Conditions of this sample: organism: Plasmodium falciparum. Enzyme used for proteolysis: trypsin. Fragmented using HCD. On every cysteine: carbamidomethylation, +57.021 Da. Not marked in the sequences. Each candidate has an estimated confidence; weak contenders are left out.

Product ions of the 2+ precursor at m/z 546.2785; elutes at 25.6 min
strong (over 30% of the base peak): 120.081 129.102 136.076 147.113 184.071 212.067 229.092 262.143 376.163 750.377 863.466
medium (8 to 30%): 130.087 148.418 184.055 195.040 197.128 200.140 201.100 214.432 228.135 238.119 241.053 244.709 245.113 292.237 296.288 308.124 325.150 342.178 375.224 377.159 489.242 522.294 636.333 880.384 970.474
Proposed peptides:
1) NNINNFIDK (very high, 99%)
Molecular formula: C47H74N14O16 | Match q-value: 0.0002 | Precursor neutral mass: 1090.542 Da
What each peak is:
- immonium F, 120.08
- y1-H2O, 129.10
- y1-NH3, 130.09
- y1, 147.11
- internal NI-CO, 200.14
- a2, 201.10
- b2-NH3, 212.07
- internal NI, 228.14
- b2, 229.09
- y2-NH3, 245.11
- y2, 262.14
- b3-NH3, 325.15
- b3, 342.18
- y3, 375.22
- internal NNF, 376.16
- internal INNF, 489.24
- y4, 522.29
- y5, 636.33
- y6, 750.38
- y7, 863.47